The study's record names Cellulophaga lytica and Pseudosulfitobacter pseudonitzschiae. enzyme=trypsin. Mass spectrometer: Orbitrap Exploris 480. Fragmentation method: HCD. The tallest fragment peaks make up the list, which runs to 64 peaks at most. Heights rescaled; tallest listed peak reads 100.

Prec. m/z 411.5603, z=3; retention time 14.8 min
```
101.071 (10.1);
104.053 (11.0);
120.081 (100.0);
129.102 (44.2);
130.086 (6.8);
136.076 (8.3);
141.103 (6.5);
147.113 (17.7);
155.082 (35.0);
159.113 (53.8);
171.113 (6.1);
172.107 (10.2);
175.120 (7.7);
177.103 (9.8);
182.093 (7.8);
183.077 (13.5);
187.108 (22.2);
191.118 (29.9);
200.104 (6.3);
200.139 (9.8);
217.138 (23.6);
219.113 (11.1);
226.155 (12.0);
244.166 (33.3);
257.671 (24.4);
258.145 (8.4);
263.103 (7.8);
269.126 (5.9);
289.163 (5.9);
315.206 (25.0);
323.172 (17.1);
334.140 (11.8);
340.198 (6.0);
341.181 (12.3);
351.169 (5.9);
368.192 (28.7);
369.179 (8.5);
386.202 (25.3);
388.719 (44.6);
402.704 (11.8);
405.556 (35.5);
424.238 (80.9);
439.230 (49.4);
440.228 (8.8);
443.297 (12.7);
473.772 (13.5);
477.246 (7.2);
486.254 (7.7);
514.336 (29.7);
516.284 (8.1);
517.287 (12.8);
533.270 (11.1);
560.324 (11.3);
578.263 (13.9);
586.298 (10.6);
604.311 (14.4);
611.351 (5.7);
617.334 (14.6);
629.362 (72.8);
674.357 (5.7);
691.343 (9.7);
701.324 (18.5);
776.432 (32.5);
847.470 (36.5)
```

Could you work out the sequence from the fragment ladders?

Precursor: m/z 411.5603; charge: 3+; neutral mass: 1231.659 Da.

y fragments, read from the C-terminus, starting with one water and one proton (19.018):
y1 147.113: +128.095 = K
y2 244.166: +97.053 = P
y3 315.206: +71.040 = A
y4 443.297: +128.091 = K
y5 514.336: +71.039 = A
y6 629.362: +115.026 = D
y7 776.432: +147.070 = F
y8 847.470: +71.038 = A
Interval from the last y ion to the full peptide (MH+): 385.20 = a gap (residues unknown)

b series read N-terminus first; origin at a proton (1.007):
b2 200.104: +199.097 = a gap that could be A + Q
b? 386.202: +186.098 = a gap that could be W, or S + V
b? 604.311: +218.109 = a gap that could be A + F

What the steps support is [gap 199.097][gap 186.098]AFDAKAPK; they leave the rest open.

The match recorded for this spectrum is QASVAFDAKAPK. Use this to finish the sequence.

199.097: QA, 199.096 by calculation
186.098: SV, 186.100 by calculation
The whole peptide comes to 1231.656 Da, against 1231.659 measured.

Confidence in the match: confident
Peak assignments: 101.071 [a1], 120.081 [imm(F)], 129.102 [y1-H2O], 130.086 [y1-NH3], 147.113 [y1], 159.113 [int(SV-CO)], 171.113 [int(VA)], 172.107 [a2], 182.093 [b2-H2O], 183.077 [b2-NH3], 187.108 [int(SV)], 191.118 [int(AF-CO)], 200.104 [b2], 200.139 [int(AK)], 219.113 [int(AF)], 226.155 [y2-H2O], 244.166 [y2], 257.671 [y5++], 258.145 [int(ASV)], 263.103 [int(FD)], 269.126 [b3-H2O], 315.206 [y3], 334.140 [int(AFD)], 368.192 [b4-H2O], 369.179 [b4-NH3], 386.202 [b4], 388.719 [y7++], 405.556 [precursor-H2O+++], 424.238 [y8++], 439.230 [b5-H2O], 443.297 [y4], 473.772 [y9++], 486.254 [b10-H2O++], 514.336 [y5], 517.287 [y10++], 586.298 [b6-H2O], 604.311 [b6], 611.351 [y6-H2O], 629.362 [y6], 701.324 [b7-H2O], 776.432 [y7], 847.470 [y8]